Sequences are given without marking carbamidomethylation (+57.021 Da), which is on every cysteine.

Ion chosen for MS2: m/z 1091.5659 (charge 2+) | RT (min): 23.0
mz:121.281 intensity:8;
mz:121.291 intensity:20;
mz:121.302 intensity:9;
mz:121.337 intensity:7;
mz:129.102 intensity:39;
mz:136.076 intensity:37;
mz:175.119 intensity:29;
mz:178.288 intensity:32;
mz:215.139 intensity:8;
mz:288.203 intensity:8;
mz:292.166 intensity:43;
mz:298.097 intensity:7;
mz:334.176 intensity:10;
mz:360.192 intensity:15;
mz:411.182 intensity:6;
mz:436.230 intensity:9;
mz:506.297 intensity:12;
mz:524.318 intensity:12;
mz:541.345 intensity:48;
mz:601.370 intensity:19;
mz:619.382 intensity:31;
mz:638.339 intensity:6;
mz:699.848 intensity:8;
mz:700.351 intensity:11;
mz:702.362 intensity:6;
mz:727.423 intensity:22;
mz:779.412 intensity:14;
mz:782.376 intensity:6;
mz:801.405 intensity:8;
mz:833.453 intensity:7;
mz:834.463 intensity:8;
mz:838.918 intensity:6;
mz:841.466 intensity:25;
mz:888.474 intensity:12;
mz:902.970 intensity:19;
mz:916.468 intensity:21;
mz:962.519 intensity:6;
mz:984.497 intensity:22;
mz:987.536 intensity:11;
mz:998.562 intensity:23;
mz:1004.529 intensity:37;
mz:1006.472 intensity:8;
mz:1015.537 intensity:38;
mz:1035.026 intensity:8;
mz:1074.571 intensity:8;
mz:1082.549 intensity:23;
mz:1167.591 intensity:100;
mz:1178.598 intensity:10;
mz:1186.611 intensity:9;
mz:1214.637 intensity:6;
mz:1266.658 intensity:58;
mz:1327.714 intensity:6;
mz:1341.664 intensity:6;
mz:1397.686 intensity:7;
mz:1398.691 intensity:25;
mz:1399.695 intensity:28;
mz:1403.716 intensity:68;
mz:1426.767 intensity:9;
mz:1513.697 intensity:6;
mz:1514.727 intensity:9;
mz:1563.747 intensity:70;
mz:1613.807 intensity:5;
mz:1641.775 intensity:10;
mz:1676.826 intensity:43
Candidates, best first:
  LTYKLCHVYYNWPGVIR: high
Chemical formula: C104H152N26O24S
Theoretical neutral mass: 2181.1194 Da
Share of listed intensity explained: 73%
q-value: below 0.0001
Order taken from the database: P13-V15
Ion assignments: 175.119 is y1 | 288.203 is y2 | 541.345 is y5 | 727.423 is y6 | 841.466 is y7 | 1004.529 is y8 | 1167.591 is y9 | 1266.658 is y10 | 1403.716 is y11 | 702.362 is y11++ | 1563.747 is y12 | 782.376 is y12++ | 1676.826 is y13 | 838.918 is y13++ | 902.970 is y14++ | 984.497 is y15++ | 1035.026 is y16++ | 215.139 is b2 | 506.297 is b4 | 619.382 is b5 | 779.412 is b6 | 916.468 is b7 | 1015.537 is b8 | 1178.598 is b9 | 1341.664 is b10 | 1641.775 is b12 | 524.318 is y5-NH3 | 360.192 is b3-H2O | 601.370 is b5-H2O | 888.474 is a7 | 987.536 is a8 | 1082.549 is parent-H2O++ | 292.166 is internal YK | 298.097 is internal CH | 411.182 is internal LCH | 136.076 is immonium Y

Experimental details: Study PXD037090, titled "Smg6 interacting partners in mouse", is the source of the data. The sample was taken from Mus musculus. The sample: material: chromatoid body from testis; genotype: control (Smg6 floxed, Ngn3-Cre negative); extract: DDX4 immunoprecipitation (chromatoid body isolation). The protease used was trypsin. The instrument in this experiment was LTQ Orbitrap Elite; ions were fragmented by HCD.